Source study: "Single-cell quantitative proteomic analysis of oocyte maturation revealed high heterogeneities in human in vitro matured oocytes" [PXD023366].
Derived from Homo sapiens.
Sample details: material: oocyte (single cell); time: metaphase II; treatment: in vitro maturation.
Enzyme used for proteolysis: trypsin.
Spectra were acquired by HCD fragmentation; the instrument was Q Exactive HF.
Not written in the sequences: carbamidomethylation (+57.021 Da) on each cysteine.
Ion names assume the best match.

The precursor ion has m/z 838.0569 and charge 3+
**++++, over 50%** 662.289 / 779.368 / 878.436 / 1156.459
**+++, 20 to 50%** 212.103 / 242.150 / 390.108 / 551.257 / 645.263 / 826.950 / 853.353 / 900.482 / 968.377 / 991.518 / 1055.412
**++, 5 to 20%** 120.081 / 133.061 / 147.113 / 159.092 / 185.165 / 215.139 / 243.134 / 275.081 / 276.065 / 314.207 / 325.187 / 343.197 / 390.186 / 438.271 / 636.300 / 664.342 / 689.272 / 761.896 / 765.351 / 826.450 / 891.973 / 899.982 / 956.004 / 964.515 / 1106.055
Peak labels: 147.113 [y1 +K], 636.300 [y5], 853.353 [y7 +GC], 968.377 [y8 +D], 1055.412 [y9 +S], 1156.459 [y10 +T], 242.150 [b2 +LQ], 343.197 [b3 +T], 325.187 [b3-H2O], 438.271 [b4-H2O], 314.207 [internal-TLV], 390.108 [internal-NCD], 159.092 [imm. W]
Best match: LQTLVLWNCDITSDGCCDLTK
Match probability: 0.90
Calculated mass: 2511.1444 Da
Error: +1.8 ppm
Share of listed intensity explained: 32%
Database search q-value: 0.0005
Protein match: NACHT, LRR and PYD domains-containing protein 2 (NLRP2, Q9NX02)
Protein positions: 899-919
Taxon: Homo sapiens
Precursor neutral mass: 2511.149 Da